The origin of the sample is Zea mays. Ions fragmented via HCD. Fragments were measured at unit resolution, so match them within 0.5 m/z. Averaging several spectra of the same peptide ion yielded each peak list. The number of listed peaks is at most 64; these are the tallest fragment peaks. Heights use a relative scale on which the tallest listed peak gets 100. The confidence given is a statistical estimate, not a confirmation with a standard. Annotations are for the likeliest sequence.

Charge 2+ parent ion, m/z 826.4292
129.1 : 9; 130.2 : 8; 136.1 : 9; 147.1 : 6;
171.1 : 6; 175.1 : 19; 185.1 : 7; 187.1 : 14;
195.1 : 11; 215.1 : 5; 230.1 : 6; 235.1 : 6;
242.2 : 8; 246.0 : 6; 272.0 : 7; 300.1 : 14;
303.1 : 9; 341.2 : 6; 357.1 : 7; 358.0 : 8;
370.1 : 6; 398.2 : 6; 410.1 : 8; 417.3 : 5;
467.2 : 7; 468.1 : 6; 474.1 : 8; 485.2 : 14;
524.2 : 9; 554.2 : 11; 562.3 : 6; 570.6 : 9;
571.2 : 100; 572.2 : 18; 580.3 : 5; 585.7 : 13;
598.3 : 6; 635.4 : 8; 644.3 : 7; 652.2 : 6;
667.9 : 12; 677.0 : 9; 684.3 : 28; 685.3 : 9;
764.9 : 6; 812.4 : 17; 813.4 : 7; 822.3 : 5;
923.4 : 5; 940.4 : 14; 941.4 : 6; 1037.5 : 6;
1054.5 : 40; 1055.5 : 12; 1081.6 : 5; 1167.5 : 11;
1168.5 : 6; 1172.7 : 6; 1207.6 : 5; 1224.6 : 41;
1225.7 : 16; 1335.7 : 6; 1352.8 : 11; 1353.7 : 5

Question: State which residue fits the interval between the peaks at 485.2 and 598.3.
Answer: The match is leucine or isoleucine (L/I): gap 113.1, residue mass 113.1.

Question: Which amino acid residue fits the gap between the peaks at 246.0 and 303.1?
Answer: Here the gap is 57.1, a match for glycine (G) with its residue mass of 57.0.

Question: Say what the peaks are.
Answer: 175.1 y1, 246.0 y2, 303.1 y3, 417.3 y4, 474.1 y5, 571.2 y6, 812.4 y8, 940.4 y9, 1054.5 y10, 1167.5 y11, 1224.6 y12, 1352.8 y13, 677.0 y13^2+, 187.1 b2, 300.1 b3, 485.2 b5, 598.3 b6, 1081.6 b10, 554.2 y6-NH3, 923.4 y9-NH3, 1037.5 y10-NH3, 1335.7 y13-NH3, 410.1 b4-H2O, 467.2 b5-H2O, 580.3 b6-H2O, 822.3 b8-H2O, 272.0 a3, 684.3 y7 or a7, 572.2 y6 iso1, 813.4 y8 iso1, 941.4 y9 iso1, 1055.5 y10 iso1, 1168.5 y11 iso1, 1225.7 y12 iso1, 1353.7 y13 iso1

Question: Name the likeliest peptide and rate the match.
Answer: DAIQGLNQQLPGNGAR
Probability correct: 0.99
Competing matches: none

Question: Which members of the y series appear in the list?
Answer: y1, y2, y3, y4, y5, y6, y8, y9, y10, y11, y12 and y13.